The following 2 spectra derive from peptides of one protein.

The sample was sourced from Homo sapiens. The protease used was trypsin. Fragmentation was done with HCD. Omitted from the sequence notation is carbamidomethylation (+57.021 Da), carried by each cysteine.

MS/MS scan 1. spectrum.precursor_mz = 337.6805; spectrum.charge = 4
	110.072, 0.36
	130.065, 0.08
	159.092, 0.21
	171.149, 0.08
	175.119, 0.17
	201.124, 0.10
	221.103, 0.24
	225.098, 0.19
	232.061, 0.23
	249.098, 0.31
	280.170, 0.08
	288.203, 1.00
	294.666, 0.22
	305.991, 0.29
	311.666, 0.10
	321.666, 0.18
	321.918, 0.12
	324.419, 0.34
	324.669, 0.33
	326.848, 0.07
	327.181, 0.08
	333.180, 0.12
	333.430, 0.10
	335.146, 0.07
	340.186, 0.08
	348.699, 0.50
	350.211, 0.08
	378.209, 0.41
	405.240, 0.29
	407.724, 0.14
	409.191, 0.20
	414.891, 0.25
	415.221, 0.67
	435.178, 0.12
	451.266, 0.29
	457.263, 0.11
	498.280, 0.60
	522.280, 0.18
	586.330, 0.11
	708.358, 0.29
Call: SQHWLHRDLR, probability 99%
Peak assignments:
110.072 → H immonium
159.092 → W immonium
175.119 → y1
280.170 → y4^2
288.203 → y2
333.180 → p-18^4
333.430 → p-18^4 13C
335.146 → b3-18
340.186 → y5-17^2
348.699 → y5^2
378.209 → y8^3
405.240 → y6^2
409.191 → int(HRD)
498.280 → y7^2
522.280 → int(LHRD)

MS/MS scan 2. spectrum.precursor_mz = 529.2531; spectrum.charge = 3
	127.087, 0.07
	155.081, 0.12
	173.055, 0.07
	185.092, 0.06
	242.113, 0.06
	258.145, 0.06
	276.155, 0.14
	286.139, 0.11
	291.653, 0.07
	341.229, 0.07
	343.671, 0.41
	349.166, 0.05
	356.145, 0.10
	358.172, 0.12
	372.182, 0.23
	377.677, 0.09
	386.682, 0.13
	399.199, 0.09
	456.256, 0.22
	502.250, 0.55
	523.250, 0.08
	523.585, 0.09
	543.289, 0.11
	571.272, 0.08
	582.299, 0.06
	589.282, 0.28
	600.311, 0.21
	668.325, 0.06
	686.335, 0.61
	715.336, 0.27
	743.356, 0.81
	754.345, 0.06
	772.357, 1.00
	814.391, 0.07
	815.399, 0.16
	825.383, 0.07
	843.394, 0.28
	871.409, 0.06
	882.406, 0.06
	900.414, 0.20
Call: RLADSGDGAGPSPEEK, probability 99%
Peak assignments:
127.087 → b2-17^2
155.081 → int(GP)
173.055 → int(GD)
185.092 → int(PS)
242.113 → int(GPS)
258.145 → y2-18
276.155 → y2
286.139 → y5-18^2
291.653 → b6-18^2
341.229 → b3
343.671 → y6^2
349.166 → b7-18^2
356.145 → int(PEE)
358.172 → b7^2
372.182 → y7^2
377.677 → b8-18^2
386.682 → b8^2
456.256 → b4
502.250 → y4
523.250 → p-18^3
523.585 → p-18^3 13C
543.289 → b5
571.272 → y5-18
582.299 → b6-18
589.282 → y5
600.311 → b6
668.325 → y6-18
686.335 → y6
715.336 → b7
743.356 → y7
754.345 → b8-18
772.357 → b8
814.391 → y8
815.399 → a9
825.383 → b9-18
843.394 → b9
871.409 → y9
882.406 → b10-18
900.414 → b10

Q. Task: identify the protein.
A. G-patch domain and KOW motifs-containing protein (GPKOW, Q92917).

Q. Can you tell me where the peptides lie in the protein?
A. RLADSGDGAGPSPEEK (31-46), SQHWLHRDLR (354-363).

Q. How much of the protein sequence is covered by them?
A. That is 26 of 476 residues, so 5%.